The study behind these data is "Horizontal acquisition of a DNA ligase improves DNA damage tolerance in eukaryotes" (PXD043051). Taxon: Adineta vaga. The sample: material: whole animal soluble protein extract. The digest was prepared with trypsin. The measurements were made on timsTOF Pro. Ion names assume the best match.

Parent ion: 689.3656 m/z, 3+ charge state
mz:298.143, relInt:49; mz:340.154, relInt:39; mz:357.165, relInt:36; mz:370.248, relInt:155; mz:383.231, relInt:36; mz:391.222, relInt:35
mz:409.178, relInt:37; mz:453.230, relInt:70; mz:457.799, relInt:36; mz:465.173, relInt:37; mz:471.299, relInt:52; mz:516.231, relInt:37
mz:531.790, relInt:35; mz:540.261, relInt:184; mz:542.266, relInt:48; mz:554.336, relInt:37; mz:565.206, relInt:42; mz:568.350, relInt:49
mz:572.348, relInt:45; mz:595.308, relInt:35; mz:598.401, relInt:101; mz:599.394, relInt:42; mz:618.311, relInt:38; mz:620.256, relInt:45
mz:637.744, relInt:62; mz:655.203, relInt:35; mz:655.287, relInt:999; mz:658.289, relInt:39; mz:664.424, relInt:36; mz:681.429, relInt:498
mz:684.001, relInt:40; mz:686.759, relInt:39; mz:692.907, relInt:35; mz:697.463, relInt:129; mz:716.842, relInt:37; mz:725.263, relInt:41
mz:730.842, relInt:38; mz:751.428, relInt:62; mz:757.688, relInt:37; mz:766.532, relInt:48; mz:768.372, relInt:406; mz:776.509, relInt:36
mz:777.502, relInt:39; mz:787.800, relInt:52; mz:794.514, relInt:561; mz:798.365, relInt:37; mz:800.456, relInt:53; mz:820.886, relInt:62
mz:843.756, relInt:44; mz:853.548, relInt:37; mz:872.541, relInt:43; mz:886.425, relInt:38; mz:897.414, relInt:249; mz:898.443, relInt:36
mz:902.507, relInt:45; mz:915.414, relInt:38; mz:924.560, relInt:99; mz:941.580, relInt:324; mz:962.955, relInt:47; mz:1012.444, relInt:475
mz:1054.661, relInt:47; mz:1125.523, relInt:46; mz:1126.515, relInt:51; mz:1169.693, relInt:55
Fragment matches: 453.230 y3 +FMR, 540.261 y4 +S, 655.287 y5 +D, 768.372 y6 +I, 897.414 y7 +E, 1012.444 y8 +D, 1125.523 y9 +I, 370.248 b3 +KLQ, 568.350 b5 +PT, 681.429 b6 +I, 794.514 b7 +I, 941.580 b8 +F, 471.299 b8(2+), 1054.661 b9 +I, 1169.693 b10 +D, 776.509 b7-H2O, 924.560 b8-NH3, 572.348 int. PTIIF
Proposed peptide: KLQPTIIFIDEIDSFMR - 0.90
Calculated monoisotopic mass: 2065.0918 Da; Error: -8.1 ppm; Share of listed intensity explained: 68%; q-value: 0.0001; Precursor neutral mass: 2065.075 Da